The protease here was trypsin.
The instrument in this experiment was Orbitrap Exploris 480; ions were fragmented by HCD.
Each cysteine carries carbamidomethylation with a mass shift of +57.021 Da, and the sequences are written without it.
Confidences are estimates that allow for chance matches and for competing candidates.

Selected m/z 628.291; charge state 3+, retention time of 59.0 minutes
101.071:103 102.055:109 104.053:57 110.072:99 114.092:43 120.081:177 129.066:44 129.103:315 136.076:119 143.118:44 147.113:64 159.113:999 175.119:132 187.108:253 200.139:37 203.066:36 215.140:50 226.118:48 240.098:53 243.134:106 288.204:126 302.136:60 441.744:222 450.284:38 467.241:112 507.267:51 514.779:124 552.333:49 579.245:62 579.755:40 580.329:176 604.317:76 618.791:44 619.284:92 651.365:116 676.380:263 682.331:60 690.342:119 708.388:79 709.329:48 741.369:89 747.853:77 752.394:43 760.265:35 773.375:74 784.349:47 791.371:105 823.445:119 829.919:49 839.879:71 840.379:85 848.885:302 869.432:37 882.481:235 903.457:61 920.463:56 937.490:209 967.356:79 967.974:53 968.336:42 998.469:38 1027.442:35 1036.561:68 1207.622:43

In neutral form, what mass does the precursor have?
Mass (neutral) 1881.851 Da, computed as (m/z − 1.00728) × 3.

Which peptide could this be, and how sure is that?
SVDSDGDGNVNFPEFKR, confident

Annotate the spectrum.
immonium E 102.055 | immonium F 120.081 | a2 159.113 | y1 175.119 | b2 187.108 | internal-DS 203.066 | b3 302.136 | y3 450.284 | y10(2+) 604.317 | y5 676.380 | y12(2+) 690.342 | y13(2+) 747.853 | y14(2+) 791.371 | y6 823.445 | y15-H2O(2+) 839.879 | y15-NH3(2+) 840.379 | y15(2+) 848.885 | y7-NH3 920.463 | y7 937.490 | y8 1036.561 | y10 1207.622
Probably co-isolated: RFYLAGNQEQEFLKYQQEQGGHQSQK (5+), giving y1 147.113 | b3 467.241 | b4 580.329 | b5 651.365 | b6 708.388 | y7 741.369 | y9 998.469